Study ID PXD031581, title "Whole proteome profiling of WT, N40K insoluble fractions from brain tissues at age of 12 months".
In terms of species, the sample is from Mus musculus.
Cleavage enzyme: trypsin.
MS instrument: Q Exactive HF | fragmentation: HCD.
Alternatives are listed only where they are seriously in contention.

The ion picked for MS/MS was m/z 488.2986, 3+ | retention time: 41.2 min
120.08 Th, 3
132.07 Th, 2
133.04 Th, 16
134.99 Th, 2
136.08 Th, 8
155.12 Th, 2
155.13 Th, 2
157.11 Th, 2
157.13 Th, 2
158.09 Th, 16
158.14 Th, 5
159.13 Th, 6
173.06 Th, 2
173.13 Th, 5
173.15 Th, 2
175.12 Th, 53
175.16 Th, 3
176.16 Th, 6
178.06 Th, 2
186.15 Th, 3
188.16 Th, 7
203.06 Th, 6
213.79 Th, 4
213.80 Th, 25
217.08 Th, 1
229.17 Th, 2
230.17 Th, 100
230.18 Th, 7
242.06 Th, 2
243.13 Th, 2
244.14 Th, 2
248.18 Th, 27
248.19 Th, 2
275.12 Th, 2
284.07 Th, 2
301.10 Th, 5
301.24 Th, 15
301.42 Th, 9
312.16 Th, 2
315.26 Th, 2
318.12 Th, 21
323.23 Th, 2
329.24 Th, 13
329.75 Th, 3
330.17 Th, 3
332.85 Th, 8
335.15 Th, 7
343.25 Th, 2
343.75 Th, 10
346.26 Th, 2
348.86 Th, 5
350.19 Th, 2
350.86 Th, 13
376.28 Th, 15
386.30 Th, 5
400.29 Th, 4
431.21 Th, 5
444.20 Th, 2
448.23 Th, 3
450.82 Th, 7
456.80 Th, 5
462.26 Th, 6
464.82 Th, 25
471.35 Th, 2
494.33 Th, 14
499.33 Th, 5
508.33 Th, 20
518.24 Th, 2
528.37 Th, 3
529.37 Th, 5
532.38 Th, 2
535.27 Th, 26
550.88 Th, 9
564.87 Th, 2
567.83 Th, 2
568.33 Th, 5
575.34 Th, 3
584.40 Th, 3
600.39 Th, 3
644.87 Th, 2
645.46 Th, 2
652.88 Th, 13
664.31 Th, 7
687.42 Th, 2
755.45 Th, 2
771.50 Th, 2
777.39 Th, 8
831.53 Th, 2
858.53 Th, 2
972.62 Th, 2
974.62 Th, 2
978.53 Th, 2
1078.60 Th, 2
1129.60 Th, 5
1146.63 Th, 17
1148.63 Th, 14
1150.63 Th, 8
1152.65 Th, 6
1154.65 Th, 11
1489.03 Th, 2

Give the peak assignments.
y1 +R at 175.12 | y2 +C[Carbamidomethyl] at 335.15 | y3 +L at 448.23 | y4 +S at 535.27 | y5 +E at 664.31 | y6 +L at 777.39 | y7^2+ +K[TMT6plex] at 567.83 | b1 +[TMT6plex]-V at 329.24 | b2^2+ +K[TMT6plex] at 343.75 | b3^2+ +L at 400.29 | b4^2+ +E at 464.82 | b5^2+ +S at 508.33 | b6^2+ +L at 564.87 | y1-H2O at 157.11 | y1-NH3 at 158.09 | y2-NH3 at 318.12 | y3-NH3 at 431.21 | y4-NH3 at 518.24 | b5-H2O^2+ at 499.33 | a1 at 301.24 | LES-H2O internal at 312.16 | LES internal at 330.17 | K[TMT6plex]LE internal at 600.39 | K[TMT6plex]LES internal at 687.42 | imm(C(cam)) at 133.04 | intact tag at 230.17

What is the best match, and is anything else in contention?
[TMT6plex]-VK[TMT6plex]LESLC[Carbamidomethyl]R
Chance of being right: 99%
Runners-up: nothing close